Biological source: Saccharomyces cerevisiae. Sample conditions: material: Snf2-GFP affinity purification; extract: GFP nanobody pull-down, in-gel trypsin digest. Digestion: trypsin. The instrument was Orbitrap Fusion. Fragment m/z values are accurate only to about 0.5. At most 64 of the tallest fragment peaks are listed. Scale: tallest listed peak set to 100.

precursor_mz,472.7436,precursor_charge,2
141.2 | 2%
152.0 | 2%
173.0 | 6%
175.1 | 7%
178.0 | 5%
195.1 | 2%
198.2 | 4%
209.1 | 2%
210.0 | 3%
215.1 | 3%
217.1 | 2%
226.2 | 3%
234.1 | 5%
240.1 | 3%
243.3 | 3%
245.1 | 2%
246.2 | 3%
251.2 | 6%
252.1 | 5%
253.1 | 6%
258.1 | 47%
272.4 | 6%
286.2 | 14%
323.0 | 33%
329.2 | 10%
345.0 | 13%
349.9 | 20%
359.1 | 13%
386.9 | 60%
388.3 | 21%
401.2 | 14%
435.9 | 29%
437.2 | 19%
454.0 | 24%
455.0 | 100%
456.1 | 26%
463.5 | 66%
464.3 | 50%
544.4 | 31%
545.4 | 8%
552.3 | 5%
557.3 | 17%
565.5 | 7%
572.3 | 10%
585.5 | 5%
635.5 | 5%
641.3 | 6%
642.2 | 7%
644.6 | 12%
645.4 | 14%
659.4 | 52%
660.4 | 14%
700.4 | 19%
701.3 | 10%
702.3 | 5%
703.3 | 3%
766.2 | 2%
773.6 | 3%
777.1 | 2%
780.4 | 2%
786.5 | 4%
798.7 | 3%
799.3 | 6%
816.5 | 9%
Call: D[+57.0215]LDRPGSK
Match confidence: tentative
Other candidates: [+57.0215]-DLDRPGSK (doubtful)
Protein: Large ribosomal subunit protein uL3 (RPL3, P14126)
Organism: Saccharomyces cerevisiae
Peaks accounted for for the first candidate:
mz,ion
388.3,y4
544.4,y5
659.4,y6
386.9,y7^2+
286.2,b2
401.2,b3
557.3,b4
217.1,y2-17
641.3,y6-18
780.4,b7-18
258.1,a2
463.5,p-18^2+
545.4,y5 iso1
660.4,y6 iso1